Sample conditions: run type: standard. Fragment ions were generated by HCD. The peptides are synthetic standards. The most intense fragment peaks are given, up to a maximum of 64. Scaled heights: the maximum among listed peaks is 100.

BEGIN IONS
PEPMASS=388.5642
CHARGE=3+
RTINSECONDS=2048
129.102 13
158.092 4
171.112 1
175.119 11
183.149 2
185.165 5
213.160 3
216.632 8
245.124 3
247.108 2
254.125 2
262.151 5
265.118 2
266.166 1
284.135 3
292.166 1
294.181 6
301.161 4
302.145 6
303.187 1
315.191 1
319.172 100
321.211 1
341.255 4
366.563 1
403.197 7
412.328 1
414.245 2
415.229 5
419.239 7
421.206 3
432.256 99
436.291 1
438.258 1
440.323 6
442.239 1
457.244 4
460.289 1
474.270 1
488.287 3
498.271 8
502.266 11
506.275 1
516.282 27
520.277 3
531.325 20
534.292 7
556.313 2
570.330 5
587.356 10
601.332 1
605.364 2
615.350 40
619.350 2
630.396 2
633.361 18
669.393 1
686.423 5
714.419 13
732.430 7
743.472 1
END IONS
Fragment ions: y1-17 (158.09), internal LG (171.11), y1 (175.12), internal LV-28 (185.17), internal LV (213.16), y4^2 (216.63), y2-17 (245.12), y2 (262.15), a2 (265.12), y5^2 (266.17), internal YK (292.17), y3-18 (301.16), y3-17 (302.15), y3 (319.17), internal KLV (341.26), b3-18 (403.20), y4-18 (414.25), y4-17 (415.23), b3 (421.21), y4 (432.26), y8^2 (436.29), internal KLVV (440.32), b4-18 (516.28), y5 (531.33), b4 (534.29), a5 (605.36), b5-18 (615.35), y6 (630.40), b5 (633.36), b6-18 (714.42), b6 (732.43), y7 (743.47)
Likeliest peptide: EYKLVVLGSR (99%)
Elemental formula: C53H90N14O15; Calculated monoisotopic mass: 1162.6710 Da; Precursor error: -0.2 ppm; Intensity explained: 80%; Bonds covered: 8 of 9; Neutral mass: 1162.671 Da; Residues whose order the peaks leave open: E1-Y2